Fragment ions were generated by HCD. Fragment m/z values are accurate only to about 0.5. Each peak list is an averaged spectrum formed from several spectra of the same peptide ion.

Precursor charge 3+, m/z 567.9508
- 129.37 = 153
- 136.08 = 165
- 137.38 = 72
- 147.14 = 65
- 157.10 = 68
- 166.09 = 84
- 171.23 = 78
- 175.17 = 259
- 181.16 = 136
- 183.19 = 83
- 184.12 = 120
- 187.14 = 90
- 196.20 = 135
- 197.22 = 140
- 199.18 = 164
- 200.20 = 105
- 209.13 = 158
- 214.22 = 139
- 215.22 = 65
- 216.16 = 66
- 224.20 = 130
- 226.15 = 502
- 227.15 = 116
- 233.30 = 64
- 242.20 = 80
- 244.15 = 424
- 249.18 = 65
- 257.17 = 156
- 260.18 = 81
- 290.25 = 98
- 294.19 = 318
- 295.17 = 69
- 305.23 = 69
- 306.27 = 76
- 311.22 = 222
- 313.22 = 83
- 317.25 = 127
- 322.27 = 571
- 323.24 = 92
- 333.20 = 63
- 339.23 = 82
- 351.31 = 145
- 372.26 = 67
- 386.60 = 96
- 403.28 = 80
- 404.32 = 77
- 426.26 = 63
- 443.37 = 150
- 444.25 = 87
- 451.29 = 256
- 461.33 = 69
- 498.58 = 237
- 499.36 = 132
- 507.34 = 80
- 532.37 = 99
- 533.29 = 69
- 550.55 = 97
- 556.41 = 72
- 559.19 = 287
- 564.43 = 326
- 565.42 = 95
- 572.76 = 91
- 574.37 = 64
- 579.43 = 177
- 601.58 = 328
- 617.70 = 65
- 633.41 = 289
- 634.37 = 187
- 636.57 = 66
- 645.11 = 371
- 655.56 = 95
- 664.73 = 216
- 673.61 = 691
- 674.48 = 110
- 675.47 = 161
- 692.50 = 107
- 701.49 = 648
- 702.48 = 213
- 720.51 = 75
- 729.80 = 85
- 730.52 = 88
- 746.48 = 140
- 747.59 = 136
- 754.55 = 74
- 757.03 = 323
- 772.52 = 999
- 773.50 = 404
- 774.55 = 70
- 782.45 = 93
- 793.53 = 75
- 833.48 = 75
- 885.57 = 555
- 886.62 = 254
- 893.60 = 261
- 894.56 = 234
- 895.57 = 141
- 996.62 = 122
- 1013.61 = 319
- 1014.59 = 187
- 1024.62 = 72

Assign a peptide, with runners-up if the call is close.
ENIGSGMQIAHLEFR
Posterior probability: 0.99

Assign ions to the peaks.
157.10 y1-H2O | 175.17 y1 | 216.16 a2 | 226.15 b2-H2O or y3++ | 244.15 b2 | 305.23 y2-NH3 | 322.27 y2 | 339.23 b3-H2O | 351.31 y5++ | 443.37 y7++ | 451.29 y3 | 507.34 y8++ | 564.43 y4 | 565.42 y4 isotope | 601.58 y10++ | 645.11 y11++ | 673.61 y12++ | 701.49 y5 | 702.48 y5 isotope | 754.55 y6-H2O | 772.52 y6 | 773.50 y6 isotope | 885.57 y7 | 886.62 y7 isotope | 996.62 y8-NH3 | 1013.61 y8 | 1014.59 y8 isotope

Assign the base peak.
Peak at m/z 772.52, assigned y6: the last 6 residues (AHLEFR), charge 1+.

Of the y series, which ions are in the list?
y1, y2, y3, y4, y5, y6, y7, y8, y10, y11 and y12.

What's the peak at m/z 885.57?
m/z 885.57 is y7: the last 7 residues (IAHLEFR), charge 1+.

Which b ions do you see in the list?
b2.